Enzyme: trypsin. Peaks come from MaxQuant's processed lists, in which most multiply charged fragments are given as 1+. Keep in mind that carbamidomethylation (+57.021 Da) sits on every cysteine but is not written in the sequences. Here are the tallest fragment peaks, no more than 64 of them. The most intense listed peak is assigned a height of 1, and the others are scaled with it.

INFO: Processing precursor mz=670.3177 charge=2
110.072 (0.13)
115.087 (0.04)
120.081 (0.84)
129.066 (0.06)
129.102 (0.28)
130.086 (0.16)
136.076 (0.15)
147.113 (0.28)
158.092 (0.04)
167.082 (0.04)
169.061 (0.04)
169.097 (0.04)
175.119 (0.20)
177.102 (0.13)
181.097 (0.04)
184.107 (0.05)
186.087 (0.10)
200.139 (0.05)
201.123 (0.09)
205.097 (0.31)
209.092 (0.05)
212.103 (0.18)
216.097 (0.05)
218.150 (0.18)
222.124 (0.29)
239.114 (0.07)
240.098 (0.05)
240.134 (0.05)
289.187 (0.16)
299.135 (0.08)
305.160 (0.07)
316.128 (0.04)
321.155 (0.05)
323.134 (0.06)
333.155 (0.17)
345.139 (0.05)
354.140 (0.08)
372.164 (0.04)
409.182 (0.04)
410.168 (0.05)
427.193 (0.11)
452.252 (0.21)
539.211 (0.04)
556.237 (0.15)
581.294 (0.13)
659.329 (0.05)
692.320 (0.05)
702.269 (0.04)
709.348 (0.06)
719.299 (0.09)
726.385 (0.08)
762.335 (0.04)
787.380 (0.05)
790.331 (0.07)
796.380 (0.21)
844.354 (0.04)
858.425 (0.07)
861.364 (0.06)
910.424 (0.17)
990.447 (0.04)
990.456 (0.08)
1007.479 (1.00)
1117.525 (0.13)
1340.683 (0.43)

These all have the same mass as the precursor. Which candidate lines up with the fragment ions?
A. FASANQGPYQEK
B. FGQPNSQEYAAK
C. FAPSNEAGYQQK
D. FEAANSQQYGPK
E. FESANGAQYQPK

B - FGQPNSQEYAAK.

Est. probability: 0.99
Peak assignments: 1007.479 [y9], 120.081 [immonium F], 205.097 [b2], 147.113 [y1], 129.102 [y1-H2O], 796.380 [y7], 452.252 [y4], 218.150 [y2], 212.103 [int(PN)], 910.424 [y8], 333.155 [b3], 289.187 [y3], 130.086 [y1-NH3], 136.076 [immonium Y], 556.237 [int(PNSQE)], 1117.525 [y10-H2O], 177.102 [a2], 581.294 [y5], 427.193 [int(QPNS)], 186.087 [int(GQ)], 719.299 [int(PNSQEY)], 201.123 [y2-NH3], 299.135 [int(PNS)], 990.456 [y9-NH3], 305.160 [a3], 709.348 [y6], 216.097 [int(SQ)], 345.139 [int(SQE)], 184.107 [int(PN-CO)], 692.320 [y6-NH3], 200.139 [y2-H2O], 316.128 [b3-NH3], 158.092 [int(GQ-CO)]